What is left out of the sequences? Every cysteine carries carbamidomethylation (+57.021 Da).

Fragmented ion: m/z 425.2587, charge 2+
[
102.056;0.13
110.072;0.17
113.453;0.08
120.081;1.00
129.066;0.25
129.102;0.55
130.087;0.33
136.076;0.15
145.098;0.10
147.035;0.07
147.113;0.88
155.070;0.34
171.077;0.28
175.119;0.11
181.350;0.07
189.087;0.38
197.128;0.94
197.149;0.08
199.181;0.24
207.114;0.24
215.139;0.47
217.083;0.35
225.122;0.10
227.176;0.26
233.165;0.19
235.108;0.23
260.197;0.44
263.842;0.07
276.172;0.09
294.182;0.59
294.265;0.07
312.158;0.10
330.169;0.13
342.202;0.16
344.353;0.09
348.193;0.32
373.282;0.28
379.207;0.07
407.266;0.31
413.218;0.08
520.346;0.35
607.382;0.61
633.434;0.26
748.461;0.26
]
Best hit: TDLILFK
Confidence: 0.99
Modifications: none | Calculated mass: 848.5008 Da | Mass error: +2.5 ppm | Matched intensity: 51% | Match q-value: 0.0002
Identified fragments: Imm-F 120.081, y1-H2O 129.102, y1-NH3 130.087, y1 147.113, a2 189.087, internal LI-CO 199.181, b2 217.083, internal LI 227.176, y2-H2O 276.172, y2 294.182, b3-H2O 312.158, b3 330.169, internal DLI 342.202, y3 407.266, y4 520.346, y5 633.434, y6 748.461

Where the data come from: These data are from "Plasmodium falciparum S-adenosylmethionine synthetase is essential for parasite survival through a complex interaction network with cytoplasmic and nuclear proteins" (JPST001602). The sample: organism: Plasmodium falciparum; strain: NF54; extract: streptavidin pull-down of biotinylated proteins; method: nanoLC-MS/MS Orbitrap Exploris 480 DDA positive mode. The proteins had been digested by trypsin. Dissociation method: HCD.